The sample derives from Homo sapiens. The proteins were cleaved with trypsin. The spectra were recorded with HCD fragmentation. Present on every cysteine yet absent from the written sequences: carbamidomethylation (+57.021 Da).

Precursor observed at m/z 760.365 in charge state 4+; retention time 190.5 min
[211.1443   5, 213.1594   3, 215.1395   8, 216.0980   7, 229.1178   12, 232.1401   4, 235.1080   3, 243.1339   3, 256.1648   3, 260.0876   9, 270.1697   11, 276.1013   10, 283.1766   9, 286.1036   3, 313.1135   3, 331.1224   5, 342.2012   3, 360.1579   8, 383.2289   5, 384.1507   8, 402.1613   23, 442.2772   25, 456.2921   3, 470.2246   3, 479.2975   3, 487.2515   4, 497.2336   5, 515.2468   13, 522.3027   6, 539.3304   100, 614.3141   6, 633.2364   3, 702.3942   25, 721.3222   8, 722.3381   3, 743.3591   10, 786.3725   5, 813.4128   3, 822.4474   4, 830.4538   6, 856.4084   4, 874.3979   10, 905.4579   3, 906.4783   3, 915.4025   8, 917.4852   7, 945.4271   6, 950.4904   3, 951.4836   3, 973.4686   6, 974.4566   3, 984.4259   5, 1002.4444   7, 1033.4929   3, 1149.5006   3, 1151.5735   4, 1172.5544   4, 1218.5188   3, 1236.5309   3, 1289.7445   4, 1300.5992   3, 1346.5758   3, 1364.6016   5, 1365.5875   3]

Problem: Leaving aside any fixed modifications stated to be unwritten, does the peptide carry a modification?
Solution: Yes (oxidation on M15).

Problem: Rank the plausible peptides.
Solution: SGDAAIVEMVPGKPM(+15.99)CVESFSQYPPLGR
Confidence: almost certain, 99%

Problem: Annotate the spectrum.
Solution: y5+ (539.3304), y4+ (442.2772), y6+ (702.3942), b5+ (402.1613), b6+ (515.2468), int(VE) (229.1178), y5++ (270.1697), b9+ (874.3979), b8+ (743.3591), int(PGK) (283.1766), b3+ (260.0876), b5-H2O+ (384.1507), int(VEM) (360.1579), int(SQ) (216.0980), y8+ (917.4852), b7+ (614.3141), b10+ (973.4686), y7+ (830.4538), y5-NH3+ (522.3027), b4+ (331.1224), int(PL) (211.1443), b6-H2O+ (497.2336), a6+ (487.2515), y10+ (1151.5735), y2+ (232.1401), int(AAI) (256.1648), y18++ (1033.4929), b4-H2O+ (313.1135), int(IV) (213.1594), int(SF) (235.1080), int(PM(+15.99)CVE) (633.2364), int(IVE) (342.2012)

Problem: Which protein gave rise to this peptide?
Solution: Elongation factor 1-alpha 2 (EEF1A2, Q05639), residues 396 to 423.

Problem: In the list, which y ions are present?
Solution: y2, y4, y5, y6, y7, y8, y10 and y18.